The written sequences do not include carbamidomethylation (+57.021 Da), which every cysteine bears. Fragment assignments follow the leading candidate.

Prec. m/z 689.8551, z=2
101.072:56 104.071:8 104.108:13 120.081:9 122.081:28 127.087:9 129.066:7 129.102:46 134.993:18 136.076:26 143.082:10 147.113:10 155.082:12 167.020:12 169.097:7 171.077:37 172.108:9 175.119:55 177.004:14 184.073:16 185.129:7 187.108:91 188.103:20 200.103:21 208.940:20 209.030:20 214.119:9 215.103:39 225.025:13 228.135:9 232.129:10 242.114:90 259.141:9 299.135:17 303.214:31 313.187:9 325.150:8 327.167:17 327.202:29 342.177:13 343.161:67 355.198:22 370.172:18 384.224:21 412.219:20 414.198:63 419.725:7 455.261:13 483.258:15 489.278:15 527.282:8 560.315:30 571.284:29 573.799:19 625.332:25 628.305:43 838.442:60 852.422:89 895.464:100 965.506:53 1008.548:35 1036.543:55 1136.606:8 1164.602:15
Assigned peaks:
y1: 175.119
y2: 303.214
y4: 489.278
y5: 560.315
y7: 852.422
y8: 965.506
y8(2+): 483.258
y9: 1036.543
y10: 1164.602
b2: 215.103
b3: 343.161
b4: 414.198
b5: 527.282
y10-18(2+): 573.799
b3-18: 325.150
a2: 187.108
QAL internal: 313.187
imm(Q): 101.072
imm(Y): 136.076
Best hit: DVQALYEAGEKR
Estimated confidence: 0.99
Modifications: none
Calculated mass: 1377.6888 Da
Precursor mass error: +4.9 ppm
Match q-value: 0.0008
Order not shown by the fragments: D1-V2, Y6-E7, G9-E10

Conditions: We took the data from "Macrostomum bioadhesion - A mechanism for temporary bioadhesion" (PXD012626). Biological source: Macrostomum lignano. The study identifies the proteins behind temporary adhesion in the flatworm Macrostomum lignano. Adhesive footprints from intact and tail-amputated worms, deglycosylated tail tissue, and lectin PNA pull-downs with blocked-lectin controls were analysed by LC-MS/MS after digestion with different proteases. Conditions of this sample: strain: DV1. The protease here was trypsin. The mass spectrometer used was Q Exactive, with HCD as the fragmentation method.